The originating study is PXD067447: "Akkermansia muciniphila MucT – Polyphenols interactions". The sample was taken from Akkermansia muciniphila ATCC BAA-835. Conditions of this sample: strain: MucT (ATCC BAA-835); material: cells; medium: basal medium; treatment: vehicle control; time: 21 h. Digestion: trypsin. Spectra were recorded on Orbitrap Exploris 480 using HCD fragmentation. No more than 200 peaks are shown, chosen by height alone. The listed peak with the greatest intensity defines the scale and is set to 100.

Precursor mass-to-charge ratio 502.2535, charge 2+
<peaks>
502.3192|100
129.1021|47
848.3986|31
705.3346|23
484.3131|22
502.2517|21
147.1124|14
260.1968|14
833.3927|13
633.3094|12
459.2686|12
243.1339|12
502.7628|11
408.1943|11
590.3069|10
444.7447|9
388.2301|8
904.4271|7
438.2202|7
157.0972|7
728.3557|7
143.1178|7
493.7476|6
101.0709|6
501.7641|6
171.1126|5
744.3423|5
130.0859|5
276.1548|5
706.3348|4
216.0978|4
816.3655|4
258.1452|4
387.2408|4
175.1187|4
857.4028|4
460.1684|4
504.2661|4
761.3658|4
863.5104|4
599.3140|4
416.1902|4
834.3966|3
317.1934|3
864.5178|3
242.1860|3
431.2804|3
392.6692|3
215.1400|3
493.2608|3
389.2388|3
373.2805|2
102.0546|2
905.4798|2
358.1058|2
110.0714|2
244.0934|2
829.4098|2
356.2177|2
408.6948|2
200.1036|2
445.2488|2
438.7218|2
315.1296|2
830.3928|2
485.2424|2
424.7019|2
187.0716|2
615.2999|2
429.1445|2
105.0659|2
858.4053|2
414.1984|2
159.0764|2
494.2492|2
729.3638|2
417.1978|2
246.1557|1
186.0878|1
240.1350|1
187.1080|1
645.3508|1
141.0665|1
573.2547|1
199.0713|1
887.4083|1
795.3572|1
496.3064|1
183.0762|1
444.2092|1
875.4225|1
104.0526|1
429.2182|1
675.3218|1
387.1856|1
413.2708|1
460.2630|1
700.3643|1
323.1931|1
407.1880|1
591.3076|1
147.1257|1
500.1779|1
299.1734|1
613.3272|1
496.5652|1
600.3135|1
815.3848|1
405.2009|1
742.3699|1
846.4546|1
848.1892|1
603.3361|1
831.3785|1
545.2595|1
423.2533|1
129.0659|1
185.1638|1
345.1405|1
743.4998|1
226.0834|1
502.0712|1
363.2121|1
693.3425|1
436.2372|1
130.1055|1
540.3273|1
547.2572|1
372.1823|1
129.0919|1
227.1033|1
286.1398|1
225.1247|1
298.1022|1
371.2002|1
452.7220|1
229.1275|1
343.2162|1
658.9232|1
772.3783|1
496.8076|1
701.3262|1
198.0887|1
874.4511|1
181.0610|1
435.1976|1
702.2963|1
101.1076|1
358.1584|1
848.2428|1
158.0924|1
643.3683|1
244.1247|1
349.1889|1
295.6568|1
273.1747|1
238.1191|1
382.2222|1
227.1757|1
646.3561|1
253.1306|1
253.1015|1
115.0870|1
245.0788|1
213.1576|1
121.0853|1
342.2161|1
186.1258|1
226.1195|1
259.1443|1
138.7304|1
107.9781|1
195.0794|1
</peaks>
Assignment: VAQDMAAAAR - 99%
Modifications: none; Molecular formula: C40H70N14O14S; Protein match: Hydrogenase expression/formation protein HypE (Amuc_1402, B2UKV3); Precursor neutral mass: 1002.492 Da; Residues whose order the peaks leave open: none
Annotation: Imm-Q at 101.0709, Imm-M at 104.0526, a2 at 143.1178, y1-NH3 at 158.0924, b2 at 171.1126, y1 at 175.1187, y2-NH3 at 229.1275, y2 at 246.1557, y6(2+) at 295.6568, b3 at 299.1734, internal-AQD at 315.1296, y3 at 317.1934, y4-NH3 at 371.2002, y4 at 388.2301, y8-H2O(2+) at 408.1943, y8-H2O(2+) isotope at 408.6948, b4 at 414.1984, y9-NH3(2+) at 444.2092, y9(2+) at 452.7220, y5 at 459.2686, precursor(2+) at 502.2517, y6 at 590.3069, y6 isotope at 591.3076, y7 at 705.3346, y7 isotope at 706.3348, y8-H2O at 815.3848, y8-NH3 at 816.3655, y8 at 833.3927, y8 isotope at 834.3966, y9-NH3 at 887.4083, y9 at 904.4271
Probable co-eluting peptide: GVSQEDIEK/2 at m/z 502.75, with y1 at 147.1124, b2 at 157.0972, y2 at 276.1548, y3 at 389.2388, y4 at 504.2661, y5 at 633.3094, y6 at 761.3658, y7 at 848.3986